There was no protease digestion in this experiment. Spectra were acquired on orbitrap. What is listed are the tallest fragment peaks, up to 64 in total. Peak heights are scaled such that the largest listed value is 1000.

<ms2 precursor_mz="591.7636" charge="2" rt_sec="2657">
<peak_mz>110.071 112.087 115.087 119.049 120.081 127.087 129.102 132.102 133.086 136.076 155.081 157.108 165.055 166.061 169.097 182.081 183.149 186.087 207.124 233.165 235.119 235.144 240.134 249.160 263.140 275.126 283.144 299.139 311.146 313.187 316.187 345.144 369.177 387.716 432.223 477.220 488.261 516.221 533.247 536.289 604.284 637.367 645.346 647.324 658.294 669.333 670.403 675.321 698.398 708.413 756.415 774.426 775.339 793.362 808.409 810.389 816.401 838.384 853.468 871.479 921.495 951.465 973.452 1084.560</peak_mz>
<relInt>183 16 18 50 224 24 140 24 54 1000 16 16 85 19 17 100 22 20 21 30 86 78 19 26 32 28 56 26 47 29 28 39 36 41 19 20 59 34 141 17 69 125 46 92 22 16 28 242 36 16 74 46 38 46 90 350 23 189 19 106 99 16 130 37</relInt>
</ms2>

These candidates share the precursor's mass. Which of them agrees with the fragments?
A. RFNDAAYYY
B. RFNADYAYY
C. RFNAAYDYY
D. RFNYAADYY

Answer: A
Matches (b and y ions) = 6 for A, 4 for B, 3 for C and 3 for D.

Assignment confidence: 99%
Interpreted peaks:
182.08: y1 +Y
345.14: y2 +Y
533.25: b4
604.28: b5 +A
675.32: b6 +A
838.38: b7 +Y
516.22: b4-NH3
658.29: b6-NH3
647.32: a6
810.39: a7
112.09: immonium R-NH3
120.08: immonium F
136.08: immonium Y